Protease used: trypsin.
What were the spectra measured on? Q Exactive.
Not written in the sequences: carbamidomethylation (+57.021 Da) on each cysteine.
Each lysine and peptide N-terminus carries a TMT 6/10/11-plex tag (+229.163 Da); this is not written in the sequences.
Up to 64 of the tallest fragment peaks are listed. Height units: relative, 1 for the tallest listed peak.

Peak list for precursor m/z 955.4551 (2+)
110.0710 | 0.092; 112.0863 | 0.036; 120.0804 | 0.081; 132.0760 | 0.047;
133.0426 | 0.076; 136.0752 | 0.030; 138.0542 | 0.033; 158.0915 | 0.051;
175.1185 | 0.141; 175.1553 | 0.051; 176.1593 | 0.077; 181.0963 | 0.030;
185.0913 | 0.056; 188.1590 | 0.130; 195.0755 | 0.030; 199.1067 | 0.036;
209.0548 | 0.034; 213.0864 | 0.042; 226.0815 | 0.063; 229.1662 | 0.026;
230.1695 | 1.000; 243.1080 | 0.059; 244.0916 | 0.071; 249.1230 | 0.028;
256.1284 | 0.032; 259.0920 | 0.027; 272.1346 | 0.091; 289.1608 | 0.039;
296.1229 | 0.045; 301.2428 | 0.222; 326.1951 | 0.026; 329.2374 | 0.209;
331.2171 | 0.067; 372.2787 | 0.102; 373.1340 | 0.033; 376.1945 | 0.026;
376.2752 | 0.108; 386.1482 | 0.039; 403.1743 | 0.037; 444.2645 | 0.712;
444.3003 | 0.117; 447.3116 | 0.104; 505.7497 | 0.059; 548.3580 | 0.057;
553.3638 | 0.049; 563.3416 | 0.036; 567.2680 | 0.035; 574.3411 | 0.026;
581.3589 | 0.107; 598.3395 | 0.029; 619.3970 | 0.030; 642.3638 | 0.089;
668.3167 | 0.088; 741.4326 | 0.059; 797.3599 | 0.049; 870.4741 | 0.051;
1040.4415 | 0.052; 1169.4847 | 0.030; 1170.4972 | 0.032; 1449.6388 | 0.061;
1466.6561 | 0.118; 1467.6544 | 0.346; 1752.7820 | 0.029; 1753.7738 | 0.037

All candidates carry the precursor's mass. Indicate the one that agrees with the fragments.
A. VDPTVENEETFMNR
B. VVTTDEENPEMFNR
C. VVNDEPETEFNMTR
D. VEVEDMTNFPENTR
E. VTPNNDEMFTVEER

Answer: A
Count of matched b and y ions: 13 for A, 4 for B, 4 for C, 2 for D and 2 for E.

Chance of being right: 90%
Peak labels:
  112.0863 R-NH3 immonium
  120.0804 F immonium
  158.0915 y1-NH3
  175.1185 y1
  230.1695 cleaved tag
  272.1346 y2-NH3
  289.1608 y2
  301.2428 a1
  329.2374 b1
  373.1340 int(ENE)
  403.1743 y3-NH3
  444.2645 b2
  567.2680 y4
  642.3638 b4
  668.3167 y5
  741.4326 b5
  797.3599 y6
  870.4741 b6
  1040.4415 y8
  1169.4847 y9
  1170.4972 y9 isotope
  1449.6388 y12-NH3
  1466.6561 y12